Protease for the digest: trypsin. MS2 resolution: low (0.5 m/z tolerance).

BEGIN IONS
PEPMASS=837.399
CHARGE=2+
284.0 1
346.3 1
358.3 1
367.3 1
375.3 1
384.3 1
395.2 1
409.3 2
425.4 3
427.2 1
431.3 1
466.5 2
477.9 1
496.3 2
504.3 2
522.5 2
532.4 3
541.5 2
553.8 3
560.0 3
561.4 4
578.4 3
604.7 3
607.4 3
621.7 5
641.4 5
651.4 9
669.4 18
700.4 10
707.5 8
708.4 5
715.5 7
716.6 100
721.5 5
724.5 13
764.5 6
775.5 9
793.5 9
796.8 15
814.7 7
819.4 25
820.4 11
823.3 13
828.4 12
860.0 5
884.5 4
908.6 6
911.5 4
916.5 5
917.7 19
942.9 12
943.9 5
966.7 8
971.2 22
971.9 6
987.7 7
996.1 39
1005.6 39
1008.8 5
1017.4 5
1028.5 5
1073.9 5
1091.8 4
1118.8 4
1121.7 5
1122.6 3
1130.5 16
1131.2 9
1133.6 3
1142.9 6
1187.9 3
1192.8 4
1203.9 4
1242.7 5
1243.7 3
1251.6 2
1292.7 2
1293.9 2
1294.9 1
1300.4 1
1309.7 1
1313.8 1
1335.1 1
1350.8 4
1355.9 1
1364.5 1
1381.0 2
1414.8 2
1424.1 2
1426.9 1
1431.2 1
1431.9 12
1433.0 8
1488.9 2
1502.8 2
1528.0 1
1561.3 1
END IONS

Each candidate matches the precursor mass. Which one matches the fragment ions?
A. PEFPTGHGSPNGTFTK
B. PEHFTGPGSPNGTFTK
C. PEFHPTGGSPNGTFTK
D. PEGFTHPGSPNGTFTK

It is D, PEGFTHPGSPNGTFTK. Count of matched b and y ions: 13 for A, 13 for B, 12 for C and 18 for D.

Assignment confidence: firm, 99%
Peak annotations: 532.4 b5 | 641.4 a6 | 651.4 b6-H2O | 669.4 b6 | 724.5 y14++ | 764.5 y7 | 823.3 b8 | 828.4 precursor-H2O++ | 908.6 y9 | 1005.6 y10 | 1121.7 b11 | 1122.6 b11 isotope